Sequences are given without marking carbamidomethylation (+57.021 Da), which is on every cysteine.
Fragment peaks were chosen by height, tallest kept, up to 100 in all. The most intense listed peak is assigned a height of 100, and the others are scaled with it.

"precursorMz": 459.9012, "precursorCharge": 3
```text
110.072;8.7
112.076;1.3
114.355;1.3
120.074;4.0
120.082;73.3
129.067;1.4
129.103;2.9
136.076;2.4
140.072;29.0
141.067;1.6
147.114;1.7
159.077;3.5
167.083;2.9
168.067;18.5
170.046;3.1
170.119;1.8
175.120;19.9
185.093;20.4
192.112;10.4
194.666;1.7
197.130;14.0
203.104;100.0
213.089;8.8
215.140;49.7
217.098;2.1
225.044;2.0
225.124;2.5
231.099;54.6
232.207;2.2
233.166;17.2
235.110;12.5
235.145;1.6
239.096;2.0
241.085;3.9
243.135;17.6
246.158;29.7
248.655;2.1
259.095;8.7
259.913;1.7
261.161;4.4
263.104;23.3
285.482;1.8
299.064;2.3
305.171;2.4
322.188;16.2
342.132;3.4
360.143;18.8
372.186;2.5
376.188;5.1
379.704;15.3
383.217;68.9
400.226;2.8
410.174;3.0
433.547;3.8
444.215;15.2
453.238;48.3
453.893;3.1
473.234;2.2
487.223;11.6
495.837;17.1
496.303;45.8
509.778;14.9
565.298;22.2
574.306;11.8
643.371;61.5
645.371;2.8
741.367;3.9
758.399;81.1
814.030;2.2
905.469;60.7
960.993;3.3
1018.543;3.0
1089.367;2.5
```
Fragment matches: 110.072 [imm. H], 120.082 [imm. F], 175.120 [y1], 192.112 [y3(2+)], 203.104 [a2], 213.089 [b2-18], 215.140 [internal-EL-28], 225.124 [internal-EL-18], 231.099 [b2], 233.166 [internal-LF-28], 235.110 [internal-FD-28], 241.085 [internal-EE-18], 243.135 [internal-EL], 246.158 [y2], 248.655 [y4(2+)], 259.095 [internal-EE], 261.161 [internal-LF], 263.104 [internal-FD], 322.188 [y5(2+)], 342.132 [b3-18], 360.143 [b3], 376.188 [internal-LFD], 379.704 [y6(2+)], 383.217 [y3], 410.174 [internal-FDF], 453.238 [y7(2+)], 453.893 [precursor-18(3+)], 496.303 [y4], 509.778 [y8(2+)], 565.298 [y9-18(2+)], 574.306 [y9(2+)], 643.371 [y5], 741.367 [y6-17], 758.399 [y6], 905.469 [y7]
Top candidate: TEELFDFLHAR
Confidence: high, 99%
Modified residues: none
Monoisotopic mass: 1376.6725 Da
Explained intensity: 82%
Backbone bonds with an ion: 9 of 10
Protein match: Cytochrome b-c1 complex subunit 6, mitochondrial (UQCRH, P07919)
Location: 68-78
Species: Homo sapiens
Neutral mass: 1376.682 Da
Residues the ladder does not order: T1-E2

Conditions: Organism(s): Homo sapiens. Peptide fragmentation: HCD.